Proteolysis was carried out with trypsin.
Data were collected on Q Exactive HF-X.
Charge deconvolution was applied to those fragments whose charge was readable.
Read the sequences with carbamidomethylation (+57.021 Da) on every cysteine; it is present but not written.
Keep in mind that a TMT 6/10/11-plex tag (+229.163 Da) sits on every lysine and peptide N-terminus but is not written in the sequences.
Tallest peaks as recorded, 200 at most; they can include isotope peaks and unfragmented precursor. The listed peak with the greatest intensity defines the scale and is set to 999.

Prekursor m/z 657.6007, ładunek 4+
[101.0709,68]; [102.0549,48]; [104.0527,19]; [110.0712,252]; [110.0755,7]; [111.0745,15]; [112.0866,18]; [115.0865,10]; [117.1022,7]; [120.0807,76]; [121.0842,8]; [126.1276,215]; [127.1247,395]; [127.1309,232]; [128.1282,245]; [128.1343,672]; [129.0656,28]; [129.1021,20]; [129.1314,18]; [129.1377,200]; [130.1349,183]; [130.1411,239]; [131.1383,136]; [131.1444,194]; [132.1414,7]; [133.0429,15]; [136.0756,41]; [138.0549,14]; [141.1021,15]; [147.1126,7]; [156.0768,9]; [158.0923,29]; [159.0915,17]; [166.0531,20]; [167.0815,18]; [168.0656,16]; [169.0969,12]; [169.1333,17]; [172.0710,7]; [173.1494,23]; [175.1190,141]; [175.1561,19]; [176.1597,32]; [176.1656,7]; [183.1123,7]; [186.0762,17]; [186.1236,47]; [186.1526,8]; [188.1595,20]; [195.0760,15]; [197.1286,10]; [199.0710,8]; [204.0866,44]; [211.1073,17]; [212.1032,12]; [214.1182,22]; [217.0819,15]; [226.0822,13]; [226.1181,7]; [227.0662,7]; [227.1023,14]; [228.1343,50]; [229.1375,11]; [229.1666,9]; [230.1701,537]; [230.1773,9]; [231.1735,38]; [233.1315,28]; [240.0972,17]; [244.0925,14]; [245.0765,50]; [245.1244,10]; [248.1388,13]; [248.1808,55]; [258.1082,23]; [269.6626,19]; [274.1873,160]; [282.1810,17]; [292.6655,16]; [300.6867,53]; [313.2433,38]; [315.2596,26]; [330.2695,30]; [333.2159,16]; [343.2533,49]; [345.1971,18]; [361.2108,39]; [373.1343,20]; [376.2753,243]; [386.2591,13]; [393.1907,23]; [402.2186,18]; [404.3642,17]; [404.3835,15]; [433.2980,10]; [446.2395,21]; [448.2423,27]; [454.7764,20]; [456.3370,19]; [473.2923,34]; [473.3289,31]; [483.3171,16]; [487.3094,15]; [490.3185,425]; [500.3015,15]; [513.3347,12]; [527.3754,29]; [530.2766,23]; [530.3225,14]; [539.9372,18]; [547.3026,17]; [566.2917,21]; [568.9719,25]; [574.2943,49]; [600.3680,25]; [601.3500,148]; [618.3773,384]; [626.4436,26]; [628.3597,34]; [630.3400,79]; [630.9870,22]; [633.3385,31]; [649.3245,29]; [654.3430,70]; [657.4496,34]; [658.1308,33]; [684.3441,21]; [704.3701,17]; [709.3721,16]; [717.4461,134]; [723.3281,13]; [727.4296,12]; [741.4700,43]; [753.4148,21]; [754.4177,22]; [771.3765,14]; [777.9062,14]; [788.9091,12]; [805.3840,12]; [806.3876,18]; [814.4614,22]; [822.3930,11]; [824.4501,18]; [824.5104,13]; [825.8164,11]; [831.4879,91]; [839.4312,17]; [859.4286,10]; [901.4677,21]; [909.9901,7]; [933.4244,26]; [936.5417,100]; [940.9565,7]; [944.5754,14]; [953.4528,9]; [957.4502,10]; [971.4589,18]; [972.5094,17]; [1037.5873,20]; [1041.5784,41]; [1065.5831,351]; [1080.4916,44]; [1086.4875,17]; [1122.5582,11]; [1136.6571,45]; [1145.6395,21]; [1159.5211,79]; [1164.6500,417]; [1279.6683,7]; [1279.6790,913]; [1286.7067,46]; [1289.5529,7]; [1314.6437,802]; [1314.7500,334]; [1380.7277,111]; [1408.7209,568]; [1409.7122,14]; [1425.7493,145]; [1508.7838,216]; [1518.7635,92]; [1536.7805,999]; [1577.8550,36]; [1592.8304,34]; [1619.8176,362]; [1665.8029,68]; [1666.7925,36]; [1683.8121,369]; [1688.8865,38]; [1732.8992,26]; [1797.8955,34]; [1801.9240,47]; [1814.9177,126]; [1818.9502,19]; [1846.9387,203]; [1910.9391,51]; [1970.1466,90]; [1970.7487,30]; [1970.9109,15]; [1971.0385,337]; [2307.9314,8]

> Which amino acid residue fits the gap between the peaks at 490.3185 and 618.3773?
The step is 128.0588; glutamine (Q) has residue mass 128.0586 and matches it.

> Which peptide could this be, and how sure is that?
MSMKEVDEQM(ox)LNVQNK, almost certain

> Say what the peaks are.
101.0709 Imm-Q, 102.0549 Imm-E, 104.0527 Imm-M, 126.1276 reporter, 127.1247 reporter, 127.1309 reporter, 128.1282 reporter, 128.1343 reporter, 129.1314 reporter, 129.1377 reporter, 130.1349 reporter, 130.1411 reporter, 131.1383 reporter, 131.1444 reporter, 132.1414 reporter 13C, 186.1236 NV-CO internal, 214.1182 NV internal, 217.0819 DE-CO internal, 227.0662 DE-H2O internal, 228.1343 LN internal, 229.1375 LN internal 13C, 230.1701 whole tag, 231.1735 whole tag 13C, 240.0972 EQ-H2O internal, 245.0765 DE internal, 258.1082 EQ internal, 333.2159 a1, 361.2108 b1, 373.1343 DEQ internal, 376.2753 y1, 448.2423 b2, 473.2923 y2-NH3, 487.3094 KE internal, 490.3185 y2, 600.3680 y3-H2O, 601.3500 y3-NH3, 618.3773 y3, 717.4461 y4, 814.4614 y5-NH3, 831.4879 y5, 936.5417 b4, 944.5754 y6, 1037.5873 a5, 1065.5831 b5, 1136.6571 a6, 1164.6500 b6, 1279.6790 b7, 1380.7277 a8, 1408.7209 b8, 1409.7122 b8 13C, 1508.7838 a9, 1518.7635 b9-H2O, 1536.7805 b9, 1619.8176 b10-CH4SO, 1665.8029 b10-H2O, 1666.7925 b10-H2O 13C, 1683.8121 b10, 1732.8992 b11-CH4SO, 1846.9387 b12-CH4SO, 1910.9391 b12

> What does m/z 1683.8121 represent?
m/z 1683.8121 represents b10, namely the first 10 residues (MSMKEVDEQM), charge 1+.

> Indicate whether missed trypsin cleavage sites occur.
Missed sites: 1, after K4.